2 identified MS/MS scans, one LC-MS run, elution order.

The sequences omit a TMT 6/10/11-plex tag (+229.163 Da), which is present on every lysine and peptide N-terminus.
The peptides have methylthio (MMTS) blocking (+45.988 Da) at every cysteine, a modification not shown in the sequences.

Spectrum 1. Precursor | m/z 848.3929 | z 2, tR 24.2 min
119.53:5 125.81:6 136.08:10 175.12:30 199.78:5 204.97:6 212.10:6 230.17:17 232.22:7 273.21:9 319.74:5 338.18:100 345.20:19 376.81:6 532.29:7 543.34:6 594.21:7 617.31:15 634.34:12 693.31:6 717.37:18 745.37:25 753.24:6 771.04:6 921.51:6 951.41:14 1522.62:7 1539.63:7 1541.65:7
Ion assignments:
ion	m/z
y1 +R	175.12
y2 +Y	338.18
y8	951.41
b1 +D	345.20
b4 +SQG	617.31
b5 +Q	745.37
a3	532.29
a5	717.37
internal PN	212.10
imm(Y)	136.08
whole tag	230.17
Leading candidate: DSQGQPNASEDYR (good)
Intensity explained: 68%; Backbone bonds with an ion: 5 of 12; Taxon: Oryctolagus cuniculus

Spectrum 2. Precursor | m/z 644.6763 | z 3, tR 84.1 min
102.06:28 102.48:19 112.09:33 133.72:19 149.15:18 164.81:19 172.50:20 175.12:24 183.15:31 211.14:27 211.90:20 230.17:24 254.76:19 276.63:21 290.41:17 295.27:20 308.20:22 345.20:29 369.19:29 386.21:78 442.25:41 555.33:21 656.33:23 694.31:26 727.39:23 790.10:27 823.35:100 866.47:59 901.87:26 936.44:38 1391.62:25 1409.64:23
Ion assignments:
ion	m/z
y1 +R	175.12
y4 +PGG	386.21
y8²⁺	442.25
y10²⁺ +LL	555.33
b1 +D	345.20
b4 +VCT	694.31
b5 +E	823.35
b6 +L	936.44
y4-NH3	369.19
y6-NH3	656.33
y8-NH3	866.47
internal LP-CO	183.15
internal LP	211.14
imm(E)	102.06
imm(R-NH3)	112.09
whole tag	230.17
Leading candidate: DVCTELLPLMRPGGR (good)
Intensity explained: 64%; Backbone bonds with an ion: 7 of 14

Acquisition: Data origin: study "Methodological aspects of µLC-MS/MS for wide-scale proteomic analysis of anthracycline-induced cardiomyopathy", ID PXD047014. organism=Oryctolagus cuniculus. Experimental condition: strain: New Zealand White; material: left ventricular myocardium; tmt channels: daunorubicin-treated and saline control, 3 animals each. The sample was digested using trypsin. Acquisition: HCD on Q Exactive.